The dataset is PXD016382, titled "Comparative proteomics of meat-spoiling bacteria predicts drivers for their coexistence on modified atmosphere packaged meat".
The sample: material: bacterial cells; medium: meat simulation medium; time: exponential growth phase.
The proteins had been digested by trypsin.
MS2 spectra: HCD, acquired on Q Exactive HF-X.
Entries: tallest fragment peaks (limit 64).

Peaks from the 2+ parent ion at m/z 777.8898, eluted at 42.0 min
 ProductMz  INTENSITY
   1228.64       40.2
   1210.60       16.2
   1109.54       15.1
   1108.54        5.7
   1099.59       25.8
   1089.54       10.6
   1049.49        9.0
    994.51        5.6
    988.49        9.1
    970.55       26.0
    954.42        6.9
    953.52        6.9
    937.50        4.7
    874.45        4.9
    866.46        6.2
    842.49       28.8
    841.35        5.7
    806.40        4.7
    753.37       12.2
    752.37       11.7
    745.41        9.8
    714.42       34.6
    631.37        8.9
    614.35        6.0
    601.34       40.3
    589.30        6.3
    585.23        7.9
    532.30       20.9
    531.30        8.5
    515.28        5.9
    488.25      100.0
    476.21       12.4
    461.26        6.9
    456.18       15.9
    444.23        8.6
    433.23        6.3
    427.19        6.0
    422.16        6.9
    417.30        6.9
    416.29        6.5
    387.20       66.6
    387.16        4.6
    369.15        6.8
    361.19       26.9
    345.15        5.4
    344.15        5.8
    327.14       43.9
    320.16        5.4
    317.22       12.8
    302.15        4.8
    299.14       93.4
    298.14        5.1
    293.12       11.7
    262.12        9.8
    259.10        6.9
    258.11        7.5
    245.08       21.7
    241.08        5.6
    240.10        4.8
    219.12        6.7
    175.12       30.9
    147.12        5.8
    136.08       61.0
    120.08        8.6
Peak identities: 175.12 (y1) | 387.20 (y3) | 488.25 (y4) | 601.34 (y5) | 714.42 (y6) | 842.49 (y7) | 970.55 (y8) | 1099.59 (y9) | 1228.64 (y10) | 327.14 (b2) | 456.18 (b3) | 585.23 (b4) | 841.35 (b6) | 953.52 (y8-NH3) | 299.14 (a2) | 240.10 (internal EQ-H2O) | 241.08 (internal EE-H2O) | 258.11 (internal EQ) | 259.10 (internal EE) | 293.12 (internal YE) | 369.15 (internal EEQ-H2O) | 387.16 (internal EEQ) | 422.16 (internal YEE) | 136.08 (imm(Y))
Peptide candidates:
1. YYEEQQLITPDR	0.99
Monoisotopic mass: 1553.7362 Da; Error: +18.6 ppm; Bonds covered: 9 of 11; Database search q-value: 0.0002; Observed mass: 1553.765 Da; Stretches of unproven order: P10-D11
Probable second peptide in the scan: FATFTNEGNNAITR/2 at m/z 778.39, with 219.12 (b2) | 320.16 (b3) | 745.41 (y7) | 874.45 (y8) | 988.49 (y9) | 1089.54 (y10)